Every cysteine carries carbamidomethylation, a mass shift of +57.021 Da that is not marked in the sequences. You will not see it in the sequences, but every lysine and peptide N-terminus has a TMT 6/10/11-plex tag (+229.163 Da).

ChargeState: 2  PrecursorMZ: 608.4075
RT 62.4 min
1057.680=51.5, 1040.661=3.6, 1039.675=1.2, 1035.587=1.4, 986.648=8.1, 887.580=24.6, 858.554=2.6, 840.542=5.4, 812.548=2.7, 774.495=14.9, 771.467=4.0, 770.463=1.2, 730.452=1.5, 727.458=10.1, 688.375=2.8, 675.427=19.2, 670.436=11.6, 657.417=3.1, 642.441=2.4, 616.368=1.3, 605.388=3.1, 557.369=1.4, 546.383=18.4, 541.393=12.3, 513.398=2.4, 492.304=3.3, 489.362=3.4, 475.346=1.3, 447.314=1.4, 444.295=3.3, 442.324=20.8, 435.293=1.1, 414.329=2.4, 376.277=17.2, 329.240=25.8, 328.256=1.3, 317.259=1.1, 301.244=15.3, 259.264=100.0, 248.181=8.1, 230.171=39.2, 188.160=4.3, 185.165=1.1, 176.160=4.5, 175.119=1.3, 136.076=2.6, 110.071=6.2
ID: VLVEGLK
Confidence: 99%
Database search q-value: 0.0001 | Protein: Lon protease 1 (lon1, P37945) | Organism: Bacillus subtilis | Observed mass: 1214.800 Da | Order taken from the database: none
Assigned peaks:
376.277: y1
489.362: y2
546.383: y3
675.427: y4
774.495: y5
887.580: y6
444.295: y6(2+)
329.240: b1
442.324: b2
541.393: b3
670.436: b4
727.458: b5
840.542: b6
657.417: y4-H2O
435.293: y6-H2O(2+)
301.244: a1
414.329: a2
513.398: a3
642.441: a4
812.548: a6
230.171: cleaved tag

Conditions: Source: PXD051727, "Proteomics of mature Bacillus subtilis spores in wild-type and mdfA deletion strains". The specimen is from Bacillus subtilis PY79. The sample: strain: PY79; material: mature spores; extract: high pH reversed-phase peptide fraction; fraction: 6. Protein digestion was performed with trypsin. These spectra were measured on Orbitrap Fusion.